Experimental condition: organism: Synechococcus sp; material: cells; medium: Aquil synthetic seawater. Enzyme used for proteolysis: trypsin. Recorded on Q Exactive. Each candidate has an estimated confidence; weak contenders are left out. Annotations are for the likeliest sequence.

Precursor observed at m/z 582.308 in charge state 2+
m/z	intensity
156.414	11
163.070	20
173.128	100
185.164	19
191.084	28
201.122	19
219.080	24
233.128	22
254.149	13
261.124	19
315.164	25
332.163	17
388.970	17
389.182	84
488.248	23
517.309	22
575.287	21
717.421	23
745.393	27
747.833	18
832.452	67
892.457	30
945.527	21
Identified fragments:
- y(5), 517.309
- y(7) +SL, 717.421
- y(8) +D, 832.452
- y(9) +I, 945.527
- b(2) +M[+15.9949]A, 219.080
- b(3) +I, 332.163
- a(2), 191.084
Ranked matches:
  M[+15.9949]AIDSLSALAR (prob. 90%)
Theoretical neutral mass: 1162.6016 Da
Share of listed intensity explained: 30%
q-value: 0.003